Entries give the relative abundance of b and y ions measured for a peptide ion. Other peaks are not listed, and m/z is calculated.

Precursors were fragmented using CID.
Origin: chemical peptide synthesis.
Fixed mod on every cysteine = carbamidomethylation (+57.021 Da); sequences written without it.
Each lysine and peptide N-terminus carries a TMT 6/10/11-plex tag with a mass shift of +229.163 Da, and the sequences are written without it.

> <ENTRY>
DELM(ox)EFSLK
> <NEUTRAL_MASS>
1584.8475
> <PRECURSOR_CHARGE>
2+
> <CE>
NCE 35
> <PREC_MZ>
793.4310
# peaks
345.197:500 = b1
376.276:1000 = y1
474.240:1000 = b2
576.392:500 = y3
587.324:500 = b3
723.460:1000 = y4
852.503:500 = y5
$$$$

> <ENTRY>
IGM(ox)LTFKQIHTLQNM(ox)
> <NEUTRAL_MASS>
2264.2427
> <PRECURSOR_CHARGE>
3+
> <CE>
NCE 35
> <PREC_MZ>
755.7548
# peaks
280.096:222 = y2
408.155:111 = y3
521.239:222 = y4
622.286:222 = y5
633.388:333 = b7++
660.395:111 = b4
697.418:1000 = b8++
822.489:1000 = b10++
873.013:666 = b11++
908.511:111 = b6
929.555:1000 = b12++
962.005:333 = y14++
993.584:444 = b13++
1050.606:222 = b14++
$$$$

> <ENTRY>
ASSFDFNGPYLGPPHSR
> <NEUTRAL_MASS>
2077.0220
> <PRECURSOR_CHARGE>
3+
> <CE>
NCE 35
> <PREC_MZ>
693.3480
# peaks
248.635:53 = y4++
262.151:26 = y2
297.161:79 = y5++
301.207:13 = b1
325.672:79 = y6++
382.214:26 = y7++
388.239:26 = b2
399.210:26 = y3
463.746:26 = y8++
475.271:39 = b3
496.263:105 = y4
512.272:250 = y9++
540.783:184 = y10++
593.315:434 = y5
597.804:53 = y11++
622.340:92 = b4
650.337:1000 = y6
671.339:158 = y12++
728.852:26 = y13++
737.367:290 = b5
763.421:184 = y7
845.902:26 = y15++
884.435:197 = b6
908.946:66 = b15++
926.484:53 = y8
952.462:53 = b16++
998.478:171 = b7
1023.537:92 = y9
1055.500:224 = b8
1080.558:39 = y10
1194.601:13 = y11
1315.616:39 = b10
1428.700:26 = b11
1485.721:26 = b12
$$$$

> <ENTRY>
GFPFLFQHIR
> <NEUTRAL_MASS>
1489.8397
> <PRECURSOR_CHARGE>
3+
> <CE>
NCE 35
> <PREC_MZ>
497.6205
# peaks
175.119:100 = y1
213.135:50 = y3++
277.164:40 = y4++
288.203:170 = y2
350.698:440 = y5++
407.240:210 = y6++
425.262:540 = y3
434.260:420 = b2
480.774:10 = y7++
529.301:20 = y8++
553.320:560 = y4
602.835:340 = y9++
658.871:180 = b9++
678.381:1000 = b4
700.389:870 = y5
791.465:740 = b5
813.473:200 = y6
938.534:90 = b6
960.541:10 = y7
1066.592:60 = b7
$$$$

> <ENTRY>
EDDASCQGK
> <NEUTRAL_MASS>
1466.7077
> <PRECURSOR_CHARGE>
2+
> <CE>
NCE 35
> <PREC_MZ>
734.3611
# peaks
359.213:110 = b1
361.197:10 = y4++
376.276:120 = y1
404.713:10 = y5++
433.297:200 = y2
474.240:330 = b2
555.258:30 = y8++
561.356:90 = y3
589.267:1000 = b3
660.304:200 = b4
721.386:120 = y4
747.336:50 = b5
808.418:110 = y5
879.456:840 = y6
907.366:50 = b6
994.482:290 = y7
1035.425:80 = b7
1092.447:120 = b8
1109.509:140 = y8
$$$$

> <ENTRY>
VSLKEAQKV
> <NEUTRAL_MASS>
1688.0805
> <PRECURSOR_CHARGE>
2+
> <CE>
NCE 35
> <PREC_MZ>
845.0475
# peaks
329.239:110 = b1
416.271:70 = b2
443.810:10 = b4++
475.344:120 = y2
508.331:20 = b5++
529.355:60 = b3
543.850:50 = b6++
580.874:30 = y6++
603.403:120 = y3
607.879:30 = b7++
637.416:110 = y7++
674.440:290 = y4
680.932:400 = y8++
786.508:1000 = b8++
803.482:200 = y5
886.613:160 = b4
1015.655:300 = b5
1086.692:110 = b6
1160.740:170 = y6
1214.751:130 = b7
1273.824:70 = y7
1360.856:250 = y8
$$$$

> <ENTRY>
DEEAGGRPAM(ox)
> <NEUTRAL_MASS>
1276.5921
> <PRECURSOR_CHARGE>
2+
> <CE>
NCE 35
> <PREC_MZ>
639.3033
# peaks
237.090:20 = y2
334.143:200 = y3
345.197:370 = b1
472.735:1000 = b7++
474.240:330 = b2
490.244:30 = y4
521.262:40 = b8++
547.266:70 = y5
556.780:650 = b9++
603.282:480 = b3
604.287:180 = y6
674.319:170 = b4
675.324:320 = y7
731.341:100 = b5
788.362:120 = b6
804.367:190 = y8
933.409:270 = y9
944.464:150 = b7
1112.553:30 = b9
$$$$